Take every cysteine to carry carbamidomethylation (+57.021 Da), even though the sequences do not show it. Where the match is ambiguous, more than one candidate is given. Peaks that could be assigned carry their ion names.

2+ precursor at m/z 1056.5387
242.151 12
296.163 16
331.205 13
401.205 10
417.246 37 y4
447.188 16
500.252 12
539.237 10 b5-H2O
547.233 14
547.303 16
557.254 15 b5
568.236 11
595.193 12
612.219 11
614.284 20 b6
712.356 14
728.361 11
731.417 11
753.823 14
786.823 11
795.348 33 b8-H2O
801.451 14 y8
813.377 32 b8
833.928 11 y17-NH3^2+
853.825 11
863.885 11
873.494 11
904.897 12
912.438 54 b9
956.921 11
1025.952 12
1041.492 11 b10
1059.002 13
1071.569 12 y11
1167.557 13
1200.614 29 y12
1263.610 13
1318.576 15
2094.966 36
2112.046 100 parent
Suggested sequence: ALDEQGQAVEAQAAALEAQAK
ID confidence: probable, 90%
Modified residues: none
Monoisotopic mass: 2111.0495 Da
Precursor mass error: +6.3 ppm
Backbone bonds with an ion: 7 of 20
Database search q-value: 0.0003
Source protein: Uncharacterized protein (CHLRE_18g749797v5, A0A2K3CNK3)
Protein's organism: Chlamydomonas reinhardtii
Precursor neutral mass: 2111.063 Da

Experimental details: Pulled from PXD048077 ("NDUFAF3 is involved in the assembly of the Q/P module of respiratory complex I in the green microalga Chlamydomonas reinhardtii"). The sample comes from Chlamydomonas reinhardtii. Sample details: material: purified mitochondria; extract: immunoprecipitation eluate. Cleaved with trypsin. The mass spectrometer was Q Exactive.